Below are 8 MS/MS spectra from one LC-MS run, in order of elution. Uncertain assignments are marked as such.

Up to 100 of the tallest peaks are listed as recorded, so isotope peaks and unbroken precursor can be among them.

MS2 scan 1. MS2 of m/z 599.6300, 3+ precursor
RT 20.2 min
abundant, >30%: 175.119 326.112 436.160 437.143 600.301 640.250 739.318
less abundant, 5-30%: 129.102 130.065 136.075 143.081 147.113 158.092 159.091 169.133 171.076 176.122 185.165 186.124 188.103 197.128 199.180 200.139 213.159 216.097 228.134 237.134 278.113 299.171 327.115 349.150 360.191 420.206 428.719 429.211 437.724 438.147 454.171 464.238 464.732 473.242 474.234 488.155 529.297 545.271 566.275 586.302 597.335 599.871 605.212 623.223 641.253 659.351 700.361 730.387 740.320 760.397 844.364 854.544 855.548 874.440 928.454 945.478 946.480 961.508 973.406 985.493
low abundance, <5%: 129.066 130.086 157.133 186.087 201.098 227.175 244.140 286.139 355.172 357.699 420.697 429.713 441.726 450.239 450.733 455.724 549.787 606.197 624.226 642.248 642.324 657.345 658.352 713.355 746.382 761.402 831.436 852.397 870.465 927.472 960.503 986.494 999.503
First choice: NTGKPVYNAIVWQC(triox)R
Chance of being right: 90%
Competing matches: none
Elemental formula: C78H121N23O24S
Calculated monoisotopic mass: 1795.8676 Da
Explained intensity: 67%
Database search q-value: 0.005
Neutral mass: 1795.868 Da
Fragment ions: 175.119 [y1]; 326.112 [y2]; 454.171 [y3]; 640.250 [y4]; 739.318 [y5]; 852.397 [y6]; 216.097 [b2]; 597.335 [b6]; 299.171 [b6++]; 760.397 [b7]; 874.440 [b8]; 437.724 [b8++]; 945.478 [b9]; 473.242 [b9++]; 158.092 [y1-NH3]; 436.160 [y3-H2O]; 437.143 [y3-NH3]; 623.223 [y4-NH3]; 428.719 [b8-H2O++]; 429.211 [b8-NH3++]; 927.472 [b9-H2O]; 928.454 [b9-NH3]; 464.238 [b9-H2O++]; 464.732 [b9-NH3++]; 188.103 [a2]; 169.133 [int PV-CO]; 185.165 [int IV-CO]; 186.087 [int NA]; 186.124 [int GK]; 197.128 [int PV]; 213.159 [int IV]; 278.113 [int YN]; 349.150 [int YNA]; 360.191 [int PVY]; 474.234 [int PVYN]; 545.271 [int PVYNA]; 658.352 [int PVYNAI]; 136.075 [imm(Y)]; 159.091 [imm(W)]; 176.122 [y1 13C]; 327.115 [y2 13C]; 429.713 [b8-NH3++ 13C]; 438.147 [y3-NH3 13C]; 624.226 [y4-NH3 13C]; 641.253 [y4 13C]; 740.320 [y5 13C]; 761.402 [b7 13C]; 946.480 [b9 13C]

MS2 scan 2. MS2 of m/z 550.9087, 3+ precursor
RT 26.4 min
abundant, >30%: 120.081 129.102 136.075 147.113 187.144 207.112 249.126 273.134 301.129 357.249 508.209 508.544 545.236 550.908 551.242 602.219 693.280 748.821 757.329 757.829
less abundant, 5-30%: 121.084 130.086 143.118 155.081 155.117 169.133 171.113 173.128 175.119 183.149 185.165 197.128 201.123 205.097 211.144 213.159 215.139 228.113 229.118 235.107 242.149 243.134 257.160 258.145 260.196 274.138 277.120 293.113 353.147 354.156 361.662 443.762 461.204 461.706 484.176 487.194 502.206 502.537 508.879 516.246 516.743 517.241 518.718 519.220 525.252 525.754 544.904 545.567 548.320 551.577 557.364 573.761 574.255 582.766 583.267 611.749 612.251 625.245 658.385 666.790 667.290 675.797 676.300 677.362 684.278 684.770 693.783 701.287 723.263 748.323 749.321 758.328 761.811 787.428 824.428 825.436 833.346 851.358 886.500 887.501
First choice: HYADDVVEYFVQK + a calcium ion in place of two protons (+37.947 Da) (site open)
Chance of being right: 90%
Competing matches: none
Neutral mass: 1649.704 Da
Fragment ions: 147.113 [y1]; 851.358 [y6]; 525.252 [y8++]; 582.766 [y9++]; 675.797 [y11++]; 757.329 [y12++]; 301.129 [b2]; 487.194 [b4]; 602.219 [b5]; 701.287 [b6]; 484.176 [b8++]; 129.102 [y1-H2O]; 130.086 [y1-NH3]; 257.160 [y2-H2O]; 258.145 [y2-NH3]; 833.346 [y6-H2O]; 516.246 [y8-H2O++]; 516.743 [y8-NH3++]; 573.761 [y9-H2O++]; 574.255 [y9-NH3++]; 666.790 [y11-H2O++]; 748.323 [y12-H2O++]; 748.821 [y12-NH3++]; 354.156 [b3-H2O]; 273.134 [a2]; 544.904 [precursor-H2O+++]; 545.236 [precursor-NH3+++]; 550.908 [precursor+++]; 207.112 [int YA-CO]; 235.107 [int YA]; 120.081 [imm(F)]; 136.075 [imm(Y)]; 121.084 [imm(F) 13C]; 274.138 [a2 13C]; 517.241 [y8-NH3++ 13C]; 525.754 [y8++ 13C]; 545.567 [precursor-NH3+++ 13C]; 551.242 [precursor+++ 13C]; 551.577 [precursor+++ 13C2]; 583.267 [y9++ 13C]; 667.290 [y11-H2O++ 13C]; 676.300 [y11++ 13C]; 749.321 [y12-NH3++ 13C]; 757.829 [y12++ 13C]; 758.328 [y12++ 13C2]

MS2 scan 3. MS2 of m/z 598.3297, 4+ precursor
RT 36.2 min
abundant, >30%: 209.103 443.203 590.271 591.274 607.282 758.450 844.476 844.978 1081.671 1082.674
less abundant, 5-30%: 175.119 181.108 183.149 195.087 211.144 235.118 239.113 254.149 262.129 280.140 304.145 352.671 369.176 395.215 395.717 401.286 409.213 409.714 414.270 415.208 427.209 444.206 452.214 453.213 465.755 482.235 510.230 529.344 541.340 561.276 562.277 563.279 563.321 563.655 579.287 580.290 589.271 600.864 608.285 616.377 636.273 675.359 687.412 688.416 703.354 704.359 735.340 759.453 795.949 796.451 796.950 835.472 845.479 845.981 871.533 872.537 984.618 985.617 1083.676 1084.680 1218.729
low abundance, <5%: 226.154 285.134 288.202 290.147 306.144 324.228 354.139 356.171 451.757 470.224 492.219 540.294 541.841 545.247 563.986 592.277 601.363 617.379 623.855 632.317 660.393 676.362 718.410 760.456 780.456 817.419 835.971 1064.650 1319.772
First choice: HAAYFLPGVDTHPLIAASQLLR
Chance of being right: 75%
Competing matches: none
Neutral mass: 2389.290 Da
Fragment ions: 175.119 [y1]; 288.202 [y2]; 401.286 [y3]; 529.344 [y4]; 616.377 [y5]; 687.412 [y6]; 758.450 [y7]; 871.533 [y8]; 984.618 [y9]; 1081.671 [y10]; 541.340 [y10++]; 1218.729 [y11]; 1319.772 [y12]; 660.393 [y12++]; 795.949 [y15++]; 844.476 [y16++]; 563.321 [y16+++]; 209.103 [b2]; 280.140 [b3]; 443.203 [b4]; 590.271 [b5]; 703.354 [b6]; 1064.650 [y10-NH3]; 600.864 [y11-H2O++]; 835.472 [y16-H2O++]; 262.129 [b3-H2O]; 181.108 [a2]; 415.208 [a4]; 562.277 [a5]; 675.359 [a6]; 183.149 [int LP-CO]; 211.144 [int LP]; 235.118 [int HP]; 239.113 [int TH]; 254.149 [int PGV]; 306.144 [int AAY]; 324.228 [int PLI]; 354.139 [int DTH]; 369.176 [int PGVD]; 453.213 [int AAYF]; 470.224 [int PGVDT]; 607.282 [int PGVDTH]; 444.206 [b4 13C]; 541.841 [y10++ 13C]; 563.279 [a5 13C]; 563.655 [y16+++ 13C]; 563.986 [y16+++ 13C2]; 591.274 [b5 13C]; 592.277 [b5 13C2]; 601.363 [y11-H2O++ 13C]; 608.285 [int PGVDTH 13C]; 617.379 [y5 13C]; 676.362 [a6 13C]; 688.416 [y6 13C]; 704.359 [b6 13C]; 759.453 [y7 13C]; 760.456 [y7 13C2]; 796.451 [y15++ 13C]; 796.950 [y15++ 13C2]; 835.971 [y16-H2O++ 13C]; 844.978 [y16++ 13C]; 845.479 [y16++ 13C2]; 845.981 [y16++ 13C3]; 872.537 [y8 13C]; 985.617 [y9 13C]; 1082.674 [y10 13C]; 1083.676 [y10 13C2]; 1084.680 [y10 13C3]

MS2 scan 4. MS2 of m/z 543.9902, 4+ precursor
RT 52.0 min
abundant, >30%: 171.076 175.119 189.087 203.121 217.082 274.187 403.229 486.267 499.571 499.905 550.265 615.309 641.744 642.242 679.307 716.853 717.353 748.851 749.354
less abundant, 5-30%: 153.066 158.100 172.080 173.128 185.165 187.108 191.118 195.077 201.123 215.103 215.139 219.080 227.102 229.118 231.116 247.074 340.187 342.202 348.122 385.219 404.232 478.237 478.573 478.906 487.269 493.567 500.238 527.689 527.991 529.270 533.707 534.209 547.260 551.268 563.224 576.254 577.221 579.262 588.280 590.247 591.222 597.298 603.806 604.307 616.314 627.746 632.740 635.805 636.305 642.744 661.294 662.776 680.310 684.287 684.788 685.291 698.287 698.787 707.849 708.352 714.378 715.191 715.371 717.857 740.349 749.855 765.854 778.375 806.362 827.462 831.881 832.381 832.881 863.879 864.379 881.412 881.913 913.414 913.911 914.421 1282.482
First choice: TDMVDDPELVELVEM(ox)EVR with a calcium ion in place of two protons (+37.947 Da) (unlocalised)
Chance of being right: 90%
Competing matches: none
Neutral mass: 2171.932 Da
Fragment ions: 175.119 [y1]; 274.187 [y2]; 403.229 [y3]; 550.265 [y4]; 679.307 [y5]; 778.375 [y6]; 579.262 [y9++]; 635.805 [y10++]; 748.851 [y12++]; 806.362 [y13++]; 863.879 [y14++]; 913.414 [y15++]; 217.082 [b2]; 348.122 [b3]; 1282.482 [b11]; 385.219 [y3-H2O]; 486.267 [y4-CH4SO]; 615.309 [y5-CH4SO]; 661.294 [y5-H2O]; 714.378 [y6-CH4SO]; 827.462 [y7-CH4SO]; 547.260 [y9-CH4SO++]; 603.806 [y10-CH4SO++]; 716.853 [y12-CH4SO++]; 831.881 [y14-CH4SO++]; 881.412 [y15-CH4SO++]; 189.087 [a2]; 527.991 [precursor-CH4SO++++]; 340.187 [int PEL]; 342.202 [int ELV]; 404.232 [y3 13C]; 487.269 [y4-CH4SO 13C]; 551.268 [y4 13C]; 604.307 [y10-CH4SO++ 13C]; 616.314 [y5-CH4SO 13C]; 636.305 [y10++ 13C]; 680.310 [y5 13C]; 717.353 [y12-CH4SO++ 13C]; 717.857 [y12-CH4SO++ 13C2]; 749.354 [y12++ 13C]; 749.855 [y12++ 13C2]; 832.381 [y14-CH4SO++ 13C]; 832.881 [y14-CH4SO++ 13C2]; 864.379 [y14++ 13C]; 881.913 [y15-CH4SO++ 13C]; 913.911 [y15++ 13C]

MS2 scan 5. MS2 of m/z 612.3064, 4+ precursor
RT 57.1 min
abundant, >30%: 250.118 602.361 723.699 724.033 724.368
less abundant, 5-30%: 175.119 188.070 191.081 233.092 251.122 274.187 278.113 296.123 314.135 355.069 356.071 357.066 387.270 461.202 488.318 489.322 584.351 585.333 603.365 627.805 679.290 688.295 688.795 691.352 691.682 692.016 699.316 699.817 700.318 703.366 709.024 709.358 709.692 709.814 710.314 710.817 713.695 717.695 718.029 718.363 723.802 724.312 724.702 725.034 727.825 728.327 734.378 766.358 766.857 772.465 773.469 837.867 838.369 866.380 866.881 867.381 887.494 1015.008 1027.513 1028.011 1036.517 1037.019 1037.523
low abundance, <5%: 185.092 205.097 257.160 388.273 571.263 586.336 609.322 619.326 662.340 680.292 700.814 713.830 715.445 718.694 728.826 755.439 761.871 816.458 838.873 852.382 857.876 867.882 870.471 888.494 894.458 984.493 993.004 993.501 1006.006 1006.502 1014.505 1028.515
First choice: NYPSEFIQTGISAIDGLNTLVR plus a potassium ion in place of a proton (+37.956 Da), site not determined
Chance of being right: 90%
Competing matches: none
Neutral mass: 2445.196 Da
Fragment ions: 175.119 [y1]; 274.187 [y2]; 387.270 [y3]; 488.318 [y4]; 602.361 [y5]; 715.445 [y6]; 772.465 [y7]; 734.378 [y14++]; 993.004 [y18++]; 1036.517 [y19++]; 278.113 [b2]; 257.160 [y2-NH3]; 584.351 [y5-H2O]; 585.333 [y5-NH3]; 755.439 [y7-NH3]; 984.493 [y18-NH3++]; 1027.513 [y19-H2O++]; 250.118 [a2]; 185.092 [int PS]; 296.123 [int PSE-H2O]; 314.135 [int PSE]; 461.202 [int PSEF]; 251.122 [a2 13C]; 388.273 [y3 13C]; 489.322 [y4 13C]; 586.336 [y5-NH3 13C]; 603.365 [y5 13C]; 773.469 [y7 13C]; 993.501 [y18++ 13C]; 1028.011 [y19-H2O++ 13C]; 1028.515 [y19-H2O++ 13C2]; 1037.019 [y19++ 13C]; 1037.523 [y19++ 13C2]

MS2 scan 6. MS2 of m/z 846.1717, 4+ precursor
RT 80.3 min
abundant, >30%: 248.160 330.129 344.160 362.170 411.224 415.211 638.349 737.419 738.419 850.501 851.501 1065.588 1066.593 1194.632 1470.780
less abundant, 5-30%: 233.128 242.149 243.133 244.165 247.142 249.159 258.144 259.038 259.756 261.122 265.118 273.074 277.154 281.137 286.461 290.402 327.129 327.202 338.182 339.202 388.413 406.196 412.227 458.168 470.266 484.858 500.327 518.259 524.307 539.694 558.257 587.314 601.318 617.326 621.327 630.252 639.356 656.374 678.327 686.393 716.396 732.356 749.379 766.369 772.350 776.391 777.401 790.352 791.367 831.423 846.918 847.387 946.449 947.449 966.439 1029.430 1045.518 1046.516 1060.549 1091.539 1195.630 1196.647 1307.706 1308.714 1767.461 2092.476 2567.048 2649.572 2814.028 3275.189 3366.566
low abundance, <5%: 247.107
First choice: DVDPYTVGVVFASGM(ox)GGLEYLESQIVNLYTK selected as M+1
Chance of being right: 90%
Competing matches: none
Elemental formula: C153H234N34O50S
Calculated monoisotopic mass: 3379.6534 Da
Explained intensity: 70%
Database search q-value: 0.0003
Neutral mass: 3380.658 Da (M+1 peak)
Fragment ions: 248.160 [y2]; 411.224 [y3]; 524.307 [y4]; 638.349 [y5]; 737.419 [y6]; 850.501 [y7]; 1065.588 [y9]; 1194.632 [y10]; 1307.706 [y11]; 1470.780 [y12]; 330.129 [b3]; 790.352 [b7]; 946.449 [b9]; 1045.518 [b10]; 621.327 [y5-NH3]; 772.350 [b7-H2O]; 233.128 [int PY-CO]; 242.149 [int QI]; 243.133 [int LE]; 247.107 [int YT-H2O]; 247.142 [int VF]; 249.159 [int YL-CO]; 258.144 [int TVG]; 261.122 [int PY]; 265.118 [int YT]; 277.154 [int YL]; 327.202 [int IVN]; 344.160 [int PYT-H2O]; 362.170 [int PYT]; 406.196 [int LEY]; 518.259 [int PYTVG]; 617.326 [int PYTVGV]; 412.227 [y3 13C]; 639.356 [y5 13C]; 738.419 [y6 13C]; 851.501 [y7 13C]; 947.449 [b9 13C]; 1046.516 [b10 13C]; 1066.593 [y9 13C]; 1195.630 [y10 13C]; 1308.714 [y11 13C]

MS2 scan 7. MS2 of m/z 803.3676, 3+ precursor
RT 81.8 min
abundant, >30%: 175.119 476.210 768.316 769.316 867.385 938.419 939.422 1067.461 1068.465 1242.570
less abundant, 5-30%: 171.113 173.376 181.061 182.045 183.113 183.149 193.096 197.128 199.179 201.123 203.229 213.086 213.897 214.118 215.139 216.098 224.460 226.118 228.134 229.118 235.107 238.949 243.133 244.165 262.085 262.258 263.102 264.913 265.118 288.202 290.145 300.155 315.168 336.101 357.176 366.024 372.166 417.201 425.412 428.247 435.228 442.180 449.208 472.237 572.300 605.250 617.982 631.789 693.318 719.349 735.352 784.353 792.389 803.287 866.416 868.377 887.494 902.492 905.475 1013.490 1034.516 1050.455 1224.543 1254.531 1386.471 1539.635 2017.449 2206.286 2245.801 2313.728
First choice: YAHVTFFFN(deam)GGVEAVYEGEDR
Chance of being right: 80%
Competing matches: YAHVTFFFNGGVEAVYEGEDR selected as M+1 5%
The extra dalton could be deamidation or an isotope peak.
Neutral mass: 2407.081 Da
Fragment ions (top candidate): 175.119 [y1]; 290.145 [y2]; 476.210 [y4]; 605.250 [y5]; 768.316 [y6]; 867.385 [y7]; 938.419 [y8]; 1067.461 [y9]; 235.107 [b2]; 372.166 [b3]; 719.349 [b6]; 866.416 [b7]; 1013.490 [b8]; 631.789 [y12-H2O++]; 1224.543 [b11-H2O]; 171.113 [int AV]; 183.113 [int VT-H2O]; 201.123 [int VT]; 214.118 [int GGV]; 229.118 [int VE]; 263.102 [int FN(deam)]; 300.155 [int VEA]; 357.176 [int GVEA]; 769.316 [y6 13C]; 939.422 [y8 13C]; 1068.465 [y9 13C]

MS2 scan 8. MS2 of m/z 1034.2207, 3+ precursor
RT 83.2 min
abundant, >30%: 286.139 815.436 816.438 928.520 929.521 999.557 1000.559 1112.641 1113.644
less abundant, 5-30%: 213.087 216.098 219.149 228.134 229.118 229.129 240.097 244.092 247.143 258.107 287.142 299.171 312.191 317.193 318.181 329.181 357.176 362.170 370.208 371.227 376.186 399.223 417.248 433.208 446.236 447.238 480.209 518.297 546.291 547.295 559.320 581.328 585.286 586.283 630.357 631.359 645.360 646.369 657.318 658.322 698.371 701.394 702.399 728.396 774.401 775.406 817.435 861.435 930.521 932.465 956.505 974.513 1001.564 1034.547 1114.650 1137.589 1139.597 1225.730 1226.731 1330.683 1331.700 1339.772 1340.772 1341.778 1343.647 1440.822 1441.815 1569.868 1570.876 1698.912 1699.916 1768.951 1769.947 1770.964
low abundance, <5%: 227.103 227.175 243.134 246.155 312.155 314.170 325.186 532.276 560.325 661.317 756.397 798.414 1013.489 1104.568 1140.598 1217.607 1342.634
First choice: DIGLFVESIENIAEQTNLLALNAAIEAAR selected as M+2
Chance of being right: 95%
Competing matches: none
Elemental formula: C136H224N36O46
Calculated monoisotopic mass: 3097.6295 Da
Explained intensity: 86%
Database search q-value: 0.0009
Neutral mass: 3099.640 Da (M+2 peak)
Fragment ions: 246.155 [y2]; 317.193 [y3]; 446.236 [y4]; 559.320 [y5]; 630.357 [y6]; 701.394 [y7]; 815.436 [y8]; 928.520 [y9]; 999.557 [y10]; 1112.641 [y11]; 1225.730 [y12]; 1339.772 [y13]; 1440.822 [y14]; 1768.951 [y17]; 229.118 [b2]; 286.139 [b3]; 399.223 [b4]; 546.291 [b5]; 645.360 [b6]; 774.401 [b7]; 861.435 [b8]; 974.513 [b9]; 1217.607 [b11]; 1330.683 [b12]; 229.129 [y2-NH3]; 798.414 [y8-NH3]; 756.397 [b7-H2O]; 956.505 [b9-H2O]; 371.227 [a4]; 518.297 [a5]; 216.098 [int TN]; 219.149 [int FV-CO]; 227.175 [int LL]; 228.134 [int NI]; 240.097 [int EQ-H2O]; 243.134 [int IE]; 244.092 [int EN]; 247.143 [int FV]; 258.107 [int EQ]; 299.171 [int NIA]; 314.170 [int IAE]; 318.181 [int GLF]; 329.181 [int TNL]; 357.176 [int IEN]; 370.208 [int ALNA]; 376.186 [int FVE]; 417.248 [int GLFV]; 287.142 [b3 13C]; 447.238 [y4 13C]; 547.295 [b5 13C]; 560.325 [y5 13C]; 631.359 [y6 13C]; 646.369 [b6 13C]; 702.399 [y7 13C]; 775.406 [b7 13C]; 816.438 [y8 13C]; 817.435 [y8 13C2]; 929.521 [y9 13C]; 930.521 [y9 13C2]; 1000.559 [y10 13C]; 1001.564 [y10 13C2]; 1113.644 [y11 13C]; 1114.650 [y11 13C2]; 1226.731 [y12 13C]; 1340.772 [y13 13C]; 1341.778 [y13 13C2]; 1441.815 [y14 13C]; 1769.947 [y17 13C]; 1770.964 [y17 13C2]

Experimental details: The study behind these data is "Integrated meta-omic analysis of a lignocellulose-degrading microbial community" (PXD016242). Conditions of this sample: organism: SEM1b microbial consortium (Ruminiclostridium thermocellum, Coprothermobacter proteolyticus, Methanothermobacter thermautotrophicus and others); material: cells from culture; medium: spruce cellulose medium; time: 18 h. Protein digestion was performed with trypsin. Instrument and fragmentation method: Q Exactive, HCD.